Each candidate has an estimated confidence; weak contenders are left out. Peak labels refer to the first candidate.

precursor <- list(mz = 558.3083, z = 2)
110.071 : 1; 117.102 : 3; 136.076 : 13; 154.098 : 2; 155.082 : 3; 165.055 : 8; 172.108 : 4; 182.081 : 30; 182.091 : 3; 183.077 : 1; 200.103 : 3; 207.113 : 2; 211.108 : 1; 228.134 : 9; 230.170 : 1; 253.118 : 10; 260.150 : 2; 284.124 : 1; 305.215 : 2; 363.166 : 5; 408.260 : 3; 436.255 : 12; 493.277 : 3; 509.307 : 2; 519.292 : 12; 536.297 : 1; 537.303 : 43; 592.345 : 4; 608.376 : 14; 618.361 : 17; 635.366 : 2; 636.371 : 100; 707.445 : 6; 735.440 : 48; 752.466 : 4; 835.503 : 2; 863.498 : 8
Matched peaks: y1 +Y 182.081, y2 +A 253.118, b1 +[+304.2071]-M 436.255, b2 +T 537.303, b3 +V 636.371, b4 +V 735.440, b5 +Q 863.498, y3-H2O 363.166, b2-H2O 519.292, b3-H2O 618.361, a1 408.260, a2 509.307, a3 608.376, a4 707.445, a5 835.503, QA-CO internal 172.108, QA internal 200.103, VQ internal 228.134, imm Y 136.076, whole tag 305.215
Call: [+304.2071]-MTVVQAY
Match confidence: 0.99
PTMs: a TMTpro tag on the N-terminus | Elemental formula: C44[13C]7H83N9[15N]2O14S | Calculated monoisotopic mass: 1114.6017 Da | Bonds covered: 6 of 6 | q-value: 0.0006

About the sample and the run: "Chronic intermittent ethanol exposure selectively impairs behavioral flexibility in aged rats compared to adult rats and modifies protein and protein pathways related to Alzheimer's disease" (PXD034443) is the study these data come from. The sample was prepared from Rattus norvegicus. enzyme=trypsin. Instrument = Q Exactive HF.